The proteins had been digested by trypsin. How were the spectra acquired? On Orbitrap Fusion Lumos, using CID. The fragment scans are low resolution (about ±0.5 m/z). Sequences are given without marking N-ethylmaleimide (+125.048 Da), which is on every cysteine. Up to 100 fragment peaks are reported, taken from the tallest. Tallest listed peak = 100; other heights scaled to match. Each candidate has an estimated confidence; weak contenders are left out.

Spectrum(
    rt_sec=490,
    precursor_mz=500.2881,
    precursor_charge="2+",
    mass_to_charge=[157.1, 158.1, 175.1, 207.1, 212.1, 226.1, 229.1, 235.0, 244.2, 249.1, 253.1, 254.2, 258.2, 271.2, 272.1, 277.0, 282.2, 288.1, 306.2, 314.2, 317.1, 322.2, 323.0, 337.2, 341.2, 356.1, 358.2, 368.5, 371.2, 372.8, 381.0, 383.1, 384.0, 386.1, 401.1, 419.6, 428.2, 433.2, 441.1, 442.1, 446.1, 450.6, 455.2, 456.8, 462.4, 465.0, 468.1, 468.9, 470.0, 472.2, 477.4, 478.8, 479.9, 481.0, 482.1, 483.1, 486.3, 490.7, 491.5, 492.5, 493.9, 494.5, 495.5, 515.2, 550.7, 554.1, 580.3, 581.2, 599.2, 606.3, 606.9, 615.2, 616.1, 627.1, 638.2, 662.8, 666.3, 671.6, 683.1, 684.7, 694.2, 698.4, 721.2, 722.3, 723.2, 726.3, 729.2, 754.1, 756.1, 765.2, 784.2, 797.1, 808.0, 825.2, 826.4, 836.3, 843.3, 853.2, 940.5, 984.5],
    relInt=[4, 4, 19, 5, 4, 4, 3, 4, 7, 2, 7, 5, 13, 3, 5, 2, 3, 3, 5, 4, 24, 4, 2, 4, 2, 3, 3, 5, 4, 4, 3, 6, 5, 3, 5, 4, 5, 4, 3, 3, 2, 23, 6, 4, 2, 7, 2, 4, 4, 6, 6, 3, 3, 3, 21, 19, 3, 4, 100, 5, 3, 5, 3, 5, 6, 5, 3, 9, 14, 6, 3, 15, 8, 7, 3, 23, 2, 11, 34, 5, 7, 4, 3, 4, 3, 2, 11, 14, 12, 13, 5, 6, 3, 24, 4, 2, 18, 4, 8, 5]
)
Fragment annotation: 175.1 y1; 317.1 y3; 446.1 y4; 729.2 y7; 843.3 y8; 441.1 b4; 554.1 b5; 683.1 b6; 754.1 b7; 825.2 b8; 599.2 y6-NH3; 491.5 prec-H2O^2; 826.4 b8+i
Ranked matches:
1. RNLGIEAAR (0.99)
PTMs: none; Formula: C41H74N16O13; Calculated mass: 998.5621 Da; Precursor error: -0.5 ppm; Bonds covered: 7 of 8; Precursor neutral mass: 998.562 Da